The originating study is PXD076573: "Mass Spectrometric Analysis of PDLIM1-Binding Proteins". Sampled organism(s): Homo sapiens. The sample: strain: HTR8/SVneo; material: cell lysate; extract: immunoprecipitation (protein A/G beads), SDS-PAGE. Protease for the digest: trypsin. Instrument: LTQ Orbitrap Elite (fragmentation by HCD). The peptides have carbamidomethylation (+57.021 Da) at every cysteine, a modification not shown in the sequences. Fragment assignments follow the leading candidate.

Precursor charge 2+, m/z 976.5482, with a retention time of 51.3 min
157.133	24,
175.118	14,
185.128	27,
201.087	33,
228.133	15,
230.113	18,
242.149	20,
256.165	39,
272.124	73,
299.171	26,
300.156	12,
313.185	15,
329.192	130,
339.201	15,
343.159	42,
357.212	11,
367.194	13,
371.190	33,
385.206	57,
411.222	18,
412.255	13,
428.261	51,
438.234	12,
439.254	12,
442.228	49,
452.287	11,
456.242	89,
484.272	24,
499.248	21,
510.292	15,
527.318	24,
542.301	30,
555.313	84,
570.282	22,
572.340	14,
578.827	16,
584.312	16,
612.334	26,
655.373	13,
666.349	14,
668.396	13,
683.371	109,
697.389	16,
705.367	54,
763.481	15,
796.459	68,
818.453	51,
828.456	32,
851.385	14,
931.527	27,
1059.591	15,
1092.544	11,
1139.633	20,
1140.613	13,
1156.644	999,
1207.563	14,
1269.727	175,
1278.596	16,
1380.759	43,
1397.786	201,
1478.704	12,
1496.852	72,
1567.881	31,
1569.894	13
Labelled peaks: internal LA-28 = 157.13, y1 = 175.12, internal LA = 185.13, internal VQ = 228.13, internal QL = 242.15, internal QLA = 313.19, internal LAPG = 339.20, internal VQLA = 412.26, y11(2+) = 578.83, y8 = 931.53, y11 = 1156.64, y12 = 1269.73, y13-17 = 1380.76, y13 = 1397.79, y14 = 1496.85
Interpretation: MARPVQLAPGSLALVLCR
Reliability: tentative, 60%
Alternatives: MARPVQLPAGSLALVLCR - doubtful, 25%
Measured neutral mass: 1951.082 Da